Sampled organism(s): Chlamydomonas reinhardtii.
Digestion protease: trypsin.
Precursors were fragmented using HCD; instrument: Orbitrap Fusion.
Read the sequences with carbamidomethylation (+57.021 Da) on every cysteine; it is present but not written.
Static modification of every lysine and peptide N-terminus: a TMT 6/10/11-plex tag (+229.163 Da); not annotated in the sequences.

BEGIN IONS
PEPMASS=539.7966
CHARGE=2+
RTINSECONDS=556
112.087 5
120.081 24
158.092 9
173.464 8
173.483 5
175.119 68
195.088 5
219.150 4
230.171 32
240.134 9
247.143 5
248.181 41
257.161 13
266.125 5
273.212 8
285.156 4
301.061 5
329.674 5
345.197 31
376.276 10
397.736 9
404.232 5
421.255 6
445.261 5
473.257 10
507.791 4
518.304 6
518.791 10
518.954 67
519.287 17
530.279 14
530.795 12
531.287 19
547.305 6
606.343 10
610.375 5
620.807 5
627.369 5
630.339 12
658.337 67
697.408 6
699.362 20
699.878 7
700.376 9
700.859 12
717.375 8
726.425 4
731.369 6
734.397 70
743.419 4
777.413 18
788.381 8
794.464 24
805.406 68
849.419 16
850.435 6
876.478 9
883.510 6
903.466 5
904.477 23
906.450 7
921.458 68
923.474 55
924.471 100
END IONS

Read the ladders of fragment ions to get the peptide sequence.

The precursor's neutral mass is 1077.579 Da, given m/z 539.7966 and charge 2+.

Series: y; read from: C-terminus; start: water plus a proton (19.018):
y1 175.119: +156.101 = R
y3 421.255: +246.136 = perhaps F + V (order unknown)
y5 606.343: +185.088 = perhaps A + N, or G + Q (order unknown)
y6 734.397: +128.054 = Q
Step from the final y ion to the whole peptide (MH+): 344.19 = D with the terminal +229.16

b ladder (N-terminus first), start = proton (1.007):
b1 345.197: +344.190 = D with the terminal +229.16
b2 473.257: +128.060 = Q
b3 530.279: +57.022 = G
b4 658.337: +128.058 = Q
b5 805.406: +147.069 = F
b6 904.477: +99.071 = V
From: last b ion; to: whole peptide (MH+ - H2O); difference: 156.10 = R

Peptide matched to the spectrum: DQGQFVR, computed mass 1077.577 Da.

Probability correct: 99%
Interpreted peaks:
175.119,y1
421.255,y3
606.343,y5
734.397,y6
345.197,b1
473.257,b2
530.279,b3
658.337,b4
805.406,b5
904.477,b6
158.092,y1-17
257.161,y2-17
404.232,y3-17
717.375,y6-17
788.381,b5-17
445.261,a2
630.339,a4
777.413,a5
876.478,a6
530.795,parent-18^2
531.287,parent-17^2
219.150,int. FV-28
247.143,int. FV
112.087,immonium R-17
120.081,immonium F
230.171,tag ion